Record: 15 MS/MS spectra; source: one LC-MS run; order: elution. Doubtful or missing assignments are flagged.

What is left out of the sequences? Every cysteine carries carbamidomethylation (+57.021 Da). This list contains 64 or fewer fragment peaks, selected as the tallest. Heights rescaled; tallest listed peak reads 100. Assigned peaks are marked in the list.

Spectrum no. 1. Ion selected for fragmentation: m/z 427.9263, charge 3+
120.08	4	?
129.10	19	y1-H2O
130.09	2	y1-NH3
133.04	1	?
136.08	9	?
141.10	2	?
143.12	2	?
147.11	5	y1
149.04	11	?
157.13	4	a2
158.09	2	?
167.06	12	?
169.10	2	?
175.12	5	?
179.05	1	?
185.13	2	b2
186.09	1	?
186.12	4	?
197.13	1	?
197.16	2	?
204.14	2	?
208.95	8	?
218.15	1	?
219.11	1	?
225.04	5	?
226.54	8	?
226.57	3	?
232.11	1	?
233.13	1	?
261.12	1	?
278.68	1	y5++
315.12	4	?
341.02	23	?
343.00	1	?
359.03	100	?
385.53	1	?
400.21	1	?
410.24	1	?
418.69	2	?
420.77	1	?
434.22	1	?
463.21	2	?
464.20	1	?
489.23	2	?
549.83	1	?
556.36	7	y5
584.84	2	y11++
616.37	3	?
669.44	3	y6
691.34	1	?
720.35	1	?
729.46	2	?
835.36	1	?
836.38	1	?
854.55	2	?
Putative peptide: LANEGKLPGVRK, fairly confident

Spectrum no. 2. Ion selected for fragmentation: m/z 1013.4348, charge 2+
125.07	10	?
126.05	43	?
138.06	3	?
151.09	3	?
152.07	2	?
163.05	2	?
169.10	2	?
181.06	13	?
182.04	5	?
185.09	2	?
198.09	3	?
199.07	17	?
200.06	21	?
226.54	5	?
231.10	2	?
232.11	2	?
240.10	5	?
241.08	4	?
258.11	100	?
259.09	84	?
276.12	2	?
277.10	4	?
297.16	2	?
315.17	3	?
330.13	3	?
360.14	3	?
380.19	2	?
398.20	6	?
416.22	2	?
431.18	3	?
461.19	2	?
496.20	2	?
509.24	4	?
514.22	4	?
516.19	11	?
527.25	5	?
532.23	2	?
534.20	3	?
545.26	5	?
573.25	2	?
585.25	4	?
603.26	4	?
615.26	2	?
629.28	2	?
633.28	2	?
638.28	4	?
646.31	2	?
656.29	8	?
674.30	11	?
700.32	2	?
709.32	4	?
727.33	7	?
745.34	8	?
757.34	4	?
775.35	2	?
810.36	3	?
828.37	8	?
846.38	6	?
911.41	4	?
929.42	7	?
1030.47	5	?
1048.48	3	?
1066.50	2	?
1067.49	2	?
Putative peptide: not identified

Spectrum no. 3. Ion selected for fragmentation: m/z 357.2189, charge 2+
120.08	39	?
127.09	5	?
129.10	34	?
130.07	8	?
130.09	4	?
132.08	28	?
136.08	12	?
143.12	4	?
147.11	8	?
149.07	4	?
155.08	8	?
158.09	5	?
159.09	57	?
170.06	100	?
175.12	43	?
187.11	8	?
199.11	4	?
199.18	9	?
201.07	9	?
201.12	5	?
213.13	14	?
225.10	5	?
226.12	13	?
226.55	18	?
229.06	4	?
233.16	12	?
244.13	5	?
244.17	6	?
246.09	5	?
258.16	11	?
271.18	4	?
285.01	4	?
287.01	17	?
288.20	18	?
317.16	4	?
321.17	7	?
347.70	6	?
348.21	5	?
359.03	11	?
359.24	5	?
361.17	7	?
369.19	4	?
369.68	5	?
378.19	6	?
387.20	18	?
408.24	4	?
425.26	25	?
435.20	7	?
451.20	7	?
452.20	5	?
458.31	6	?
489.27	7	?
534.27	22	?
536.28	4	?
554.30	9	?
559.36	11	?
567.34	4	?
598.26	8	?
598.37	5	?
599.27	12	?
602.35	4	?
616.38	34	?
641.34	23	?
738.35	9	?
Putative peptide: unassigned

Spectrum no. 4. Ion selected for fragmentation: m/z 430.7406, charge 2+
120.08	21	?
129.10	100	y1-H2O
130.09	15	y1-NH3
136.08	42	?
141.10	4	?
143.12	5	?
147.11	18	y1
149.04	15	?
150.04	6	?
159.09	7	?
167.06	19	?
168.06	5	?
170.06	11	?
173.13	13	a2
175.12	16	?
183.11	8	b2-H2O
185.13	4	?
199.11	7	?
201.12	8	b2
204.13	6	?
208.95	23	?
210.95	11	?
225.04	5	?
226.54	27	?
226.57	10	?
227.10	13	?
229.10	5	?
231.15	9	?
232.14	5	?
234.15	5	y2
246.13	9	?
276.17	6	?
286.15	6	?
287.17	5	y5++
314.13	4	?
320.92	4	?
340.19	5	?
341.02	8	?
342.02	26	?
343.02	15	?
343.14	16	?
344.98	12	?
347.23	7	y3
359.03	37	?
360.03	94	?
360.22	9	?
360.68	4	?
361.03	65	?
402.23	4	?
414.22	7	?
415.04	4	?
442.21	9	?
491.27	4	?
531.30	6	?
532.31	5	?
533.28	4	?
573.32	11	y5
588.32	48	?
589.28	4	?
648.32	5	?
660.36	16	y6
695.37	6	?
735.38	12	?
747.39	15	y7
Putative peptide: LSSPELSK, fairly confident

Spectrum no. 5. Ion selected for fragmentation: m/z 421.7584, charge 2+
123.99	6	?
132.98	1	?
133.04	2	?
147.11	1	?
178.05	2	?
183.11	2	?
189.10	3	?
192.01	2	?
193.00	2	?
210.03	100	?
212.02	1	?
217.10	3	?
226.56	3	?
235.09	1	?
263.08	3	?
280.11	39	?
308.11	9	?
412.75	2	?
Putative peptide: unassigned

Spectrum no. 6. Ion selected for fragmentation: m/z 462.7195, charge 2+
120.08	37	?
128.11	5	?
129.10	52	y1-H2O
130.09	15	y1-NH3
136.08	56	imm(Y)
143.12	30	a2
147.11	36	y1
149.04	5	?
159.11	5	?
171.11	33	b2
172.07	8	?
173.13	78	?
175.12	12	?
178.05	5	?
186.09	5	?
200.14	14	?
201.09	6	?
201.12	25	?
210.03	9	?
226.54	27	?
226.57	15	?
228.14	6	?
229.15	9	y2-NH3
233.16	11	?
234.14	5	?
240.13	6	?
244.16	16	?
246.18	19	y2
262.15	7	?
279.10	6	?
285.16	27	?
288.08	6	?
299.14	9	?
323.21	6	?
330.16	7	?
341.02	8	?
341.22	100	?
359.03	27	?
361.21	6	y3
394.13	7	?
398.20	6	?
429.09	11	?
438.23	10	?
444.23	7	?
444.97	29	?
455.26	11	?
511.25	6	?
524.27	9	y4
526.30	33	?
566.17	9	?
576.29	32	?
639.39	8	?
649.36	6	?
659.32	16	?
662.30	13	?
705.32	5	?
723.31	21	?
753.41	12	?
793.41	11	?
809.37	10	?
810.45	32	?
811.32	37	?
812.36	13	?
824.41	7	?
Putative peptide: IGDDYDVK, fairly confident
Another precursor seems to contribute: LGNIANPPK (2+, m/z 462.27): y2 244.16, b3 285.16, y3 341.22, y4 455.26, y5 526.30

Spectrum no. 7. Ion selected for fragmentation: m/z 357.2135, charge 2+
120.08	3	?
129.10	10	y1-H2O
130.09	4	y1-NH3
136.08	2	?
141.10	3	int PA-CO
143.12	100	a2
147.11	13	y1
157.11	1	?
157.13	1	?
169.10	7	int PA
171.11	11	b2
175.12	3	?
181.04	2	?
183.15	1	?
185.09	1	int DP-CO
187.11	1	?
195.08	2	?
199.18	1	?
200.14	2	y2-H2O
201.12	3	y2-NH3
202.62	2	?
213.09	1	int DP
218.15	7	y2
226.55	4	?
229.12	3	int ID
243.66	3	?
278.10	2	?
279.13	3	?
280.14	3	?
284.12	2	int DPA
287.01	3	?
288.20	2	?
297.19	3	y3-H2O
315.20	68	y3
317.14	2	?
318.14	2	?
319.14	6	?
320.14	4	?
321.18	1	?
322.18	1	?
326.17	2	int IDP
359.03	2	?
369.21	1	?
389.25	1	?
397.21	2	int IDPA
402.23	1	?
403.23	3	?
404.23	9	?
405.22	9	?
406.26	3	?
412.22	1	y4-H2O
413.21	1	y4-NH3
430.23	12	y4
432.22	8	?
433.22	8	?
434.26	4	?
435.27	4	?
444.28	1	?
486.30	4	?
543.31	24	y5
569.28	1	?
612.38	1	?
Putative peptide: GIIDPAK, fairly confident

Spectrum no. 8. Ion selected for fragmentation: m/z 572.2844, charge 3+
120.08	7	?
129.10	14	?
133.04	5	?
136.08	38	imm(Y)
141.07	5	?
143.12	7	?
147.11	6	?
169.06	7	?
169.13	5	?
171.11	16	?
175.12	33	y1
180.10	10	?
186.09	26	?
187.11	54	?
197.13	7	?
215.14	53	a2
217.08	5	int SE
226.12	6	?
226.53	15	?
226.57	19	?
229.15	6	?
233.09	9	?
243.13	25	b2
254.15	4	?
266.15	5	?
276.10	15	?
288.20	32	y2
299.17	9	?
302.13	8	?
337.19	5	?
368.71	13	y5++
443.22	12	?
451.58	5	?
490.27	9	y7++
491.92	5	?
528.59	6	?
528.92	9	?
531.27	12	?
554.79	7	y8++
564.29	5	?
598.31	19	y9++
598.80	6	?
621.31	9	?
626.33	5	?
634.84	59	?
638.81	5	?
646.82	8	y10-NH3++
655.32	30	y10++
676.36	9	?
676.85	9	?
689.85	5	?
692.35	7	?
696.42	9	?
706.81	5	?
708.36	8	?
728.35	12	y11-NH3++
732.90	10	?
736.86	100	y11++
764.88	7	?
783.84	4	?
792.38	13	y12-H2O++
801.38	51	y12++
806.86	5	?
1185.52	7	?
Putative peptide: LEYNSEKDRYEIR, confident

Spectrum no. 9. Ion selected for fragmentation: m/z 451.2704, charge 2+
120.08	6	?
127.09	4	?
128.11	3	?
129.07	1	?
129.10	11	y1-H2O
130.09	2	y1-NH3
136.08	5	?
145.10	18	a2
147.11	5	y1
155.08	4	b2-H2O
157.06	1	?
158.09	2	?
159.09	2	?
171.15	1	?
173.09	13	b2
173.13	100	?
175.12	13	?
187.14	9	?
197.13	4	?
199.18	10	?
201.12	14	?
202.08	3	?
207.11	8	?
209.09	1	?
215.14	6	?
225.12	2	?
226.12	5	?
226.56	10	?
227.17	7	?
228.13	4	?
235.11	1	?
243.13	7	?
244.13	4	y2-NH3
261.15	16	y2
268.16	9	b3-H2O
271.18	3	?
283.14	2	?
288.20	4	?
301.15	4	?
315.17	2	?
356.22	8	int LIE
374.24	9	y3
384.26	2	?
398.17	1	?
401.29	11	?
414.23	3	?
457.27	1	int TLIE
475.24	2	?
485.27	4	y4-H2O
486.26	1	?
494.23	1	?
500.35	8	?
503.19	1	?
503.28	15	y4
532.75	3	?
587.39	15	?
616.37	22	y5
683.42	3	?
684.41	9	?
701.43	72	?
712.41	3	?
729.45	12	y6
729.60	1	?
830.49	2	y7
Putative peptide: ATLIEINK, confident

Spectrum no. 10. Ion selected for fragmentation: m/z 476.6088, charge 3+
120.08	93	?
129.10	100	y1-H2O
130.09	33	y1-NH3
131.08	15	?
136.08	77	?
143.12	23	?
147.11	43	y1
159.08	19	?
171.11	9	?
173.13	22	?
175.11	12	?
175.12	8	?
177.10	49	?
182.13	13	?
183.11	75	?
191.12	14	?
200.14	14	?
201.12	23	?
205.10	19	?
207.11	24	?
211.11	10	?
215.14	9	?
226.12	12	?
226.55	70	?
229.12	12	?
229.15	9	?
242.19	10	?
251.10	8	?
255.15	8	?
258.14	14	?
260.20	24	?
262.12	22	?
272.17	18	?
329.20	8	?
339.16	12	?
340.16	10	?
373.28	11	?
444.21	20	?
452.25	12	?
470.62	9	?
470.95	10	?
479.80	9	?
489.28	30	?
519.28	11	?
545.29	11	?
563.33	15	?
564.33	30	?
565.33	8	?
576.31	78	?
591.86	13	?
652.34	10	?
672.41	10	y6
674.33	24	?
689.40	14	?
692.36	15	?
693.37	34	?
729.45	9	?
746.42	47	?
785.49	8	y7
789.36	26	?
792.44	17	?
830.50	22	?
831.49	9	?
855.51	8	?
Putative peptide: VSIDDLLGKKPDK, tentative

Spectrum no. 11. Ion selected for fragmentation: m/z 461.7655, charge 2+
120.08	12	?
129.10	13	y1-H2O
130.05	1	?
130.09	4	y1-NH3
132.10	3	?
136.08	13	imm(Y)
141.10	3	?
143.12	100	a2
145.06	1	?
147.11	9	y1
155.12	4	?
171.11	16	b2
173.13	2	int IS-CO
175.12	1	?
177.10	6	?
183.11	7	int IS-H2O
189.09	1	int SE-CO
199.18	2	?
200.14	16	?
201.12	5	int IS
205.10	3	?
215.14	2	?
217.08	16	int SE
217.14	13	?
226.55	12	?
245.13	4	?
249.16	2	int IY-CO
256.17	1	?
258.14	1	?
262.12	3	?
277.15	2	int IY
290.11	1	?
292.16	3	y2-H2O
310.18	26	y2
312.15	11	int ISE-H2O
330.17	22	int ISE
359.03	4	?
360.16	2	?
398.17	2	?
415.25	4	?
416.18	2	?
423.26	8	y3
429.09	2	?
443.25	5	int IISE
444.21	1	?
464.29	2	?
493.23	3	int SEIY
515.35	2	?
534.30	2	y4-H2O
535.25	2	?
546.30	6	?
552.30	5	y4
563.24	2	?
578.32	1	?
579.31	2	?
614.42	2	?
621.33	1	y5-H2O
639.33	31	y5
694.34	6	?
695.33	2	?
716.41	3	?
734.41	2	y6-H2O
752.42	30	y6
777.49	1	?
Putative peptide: GIISEIYK, confident

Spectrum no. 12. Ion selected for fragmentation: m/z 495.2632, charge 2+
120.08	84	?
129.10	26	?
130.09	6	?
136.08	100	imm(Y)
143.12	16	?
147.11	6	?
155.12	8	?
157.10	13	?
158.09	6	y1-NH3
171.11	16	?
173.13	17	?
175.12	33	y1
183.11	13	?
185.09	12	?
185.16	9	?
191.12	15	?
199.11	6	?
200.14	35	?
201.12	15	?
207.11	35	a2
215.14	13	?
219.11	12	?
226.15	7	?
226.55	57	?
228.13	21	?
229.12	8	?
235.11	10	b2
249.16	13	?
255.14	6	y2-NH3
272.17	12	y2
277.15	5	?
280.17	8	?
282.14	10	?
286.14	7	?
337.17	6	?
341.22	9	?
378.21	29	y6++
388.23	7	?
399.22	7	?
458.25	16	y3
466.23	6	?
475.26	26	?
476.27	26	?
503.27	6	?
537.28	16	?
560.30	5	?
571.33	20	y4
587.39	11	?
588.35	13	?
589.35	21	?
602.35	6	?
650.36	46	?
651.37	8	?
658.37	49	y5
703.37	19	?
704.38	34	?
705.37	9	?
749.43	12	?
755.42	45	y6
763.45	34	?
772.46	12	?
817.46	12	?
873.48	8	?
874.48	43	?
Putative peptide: YAPSLWPR, fairly confident

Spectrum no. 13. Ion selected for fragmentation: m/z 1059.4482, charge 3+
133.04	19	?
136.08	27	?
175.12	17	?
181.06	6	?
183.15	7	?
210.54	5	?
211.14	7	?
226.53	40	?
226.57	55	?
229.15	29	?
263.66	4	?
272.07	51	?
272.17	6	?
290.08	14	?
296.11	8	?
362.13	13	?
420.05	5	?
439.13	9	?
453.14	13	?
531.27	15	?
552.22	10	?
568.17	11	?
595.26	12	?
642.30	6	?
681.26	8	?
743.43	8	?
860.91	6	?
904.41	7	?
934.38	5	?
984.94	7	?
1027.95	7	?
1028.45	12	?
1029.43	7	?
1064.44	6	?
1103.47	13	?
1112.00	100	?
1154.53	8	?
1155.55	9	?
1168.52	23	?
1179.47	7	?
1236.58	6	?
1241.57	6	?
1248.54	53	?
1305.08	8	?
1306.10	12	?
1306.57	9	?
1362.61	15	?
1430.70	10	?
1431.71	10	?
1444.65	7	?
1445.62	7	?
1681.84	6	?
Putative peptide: unknown

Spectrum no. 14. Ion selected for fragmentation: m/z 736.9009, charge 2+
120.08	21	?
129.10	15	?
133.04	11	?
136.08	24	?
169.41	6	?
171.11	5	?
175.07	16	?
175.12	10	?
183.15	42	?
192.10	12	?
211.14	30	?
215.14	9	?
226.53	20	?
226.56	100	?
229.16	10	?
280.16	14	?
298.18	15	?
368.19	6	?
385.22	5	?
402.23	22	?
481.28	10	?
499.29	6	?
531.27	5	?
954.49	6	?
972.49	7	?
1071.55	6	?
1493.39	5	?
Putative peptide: unknown

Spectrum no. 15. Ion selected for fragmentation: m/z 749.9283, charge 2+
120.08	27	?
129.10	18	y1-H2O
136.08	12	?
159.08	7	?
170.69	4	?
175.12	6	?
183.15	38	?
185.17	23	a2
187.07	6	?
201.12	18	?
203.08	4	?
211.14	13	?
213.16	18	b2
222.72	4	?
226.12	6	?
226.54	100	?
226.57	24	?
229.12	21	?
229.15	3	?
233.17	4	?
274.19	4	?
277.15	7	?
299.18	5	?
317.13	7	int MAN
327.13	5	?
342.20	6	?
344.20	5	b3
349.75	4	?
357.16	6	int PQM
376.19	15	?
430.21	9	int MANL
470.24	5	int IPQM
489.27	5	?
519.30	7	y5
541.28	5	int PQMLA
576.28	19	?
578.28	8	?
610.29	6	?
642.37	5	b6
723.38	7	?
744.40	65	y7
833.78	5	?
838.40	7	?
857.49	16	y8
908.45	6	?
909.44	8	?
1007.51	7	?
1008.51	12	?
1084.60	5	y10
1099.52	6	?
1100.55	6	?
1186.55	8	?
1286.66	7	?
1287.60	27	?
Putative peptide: LVMANLIPQMLAGK, fairly confident

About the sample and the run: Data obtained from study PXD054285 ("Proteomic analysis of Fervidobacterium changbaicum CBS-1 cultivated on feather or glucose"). This sample is of Fervidobacterium changbaicum origin. Sample conditions: strain: CBS-1; genome: CP026721. Proteins were subjected to digestion with trypsin. The experiment used Orbitrap Exploris 480 as its mass spectrometer.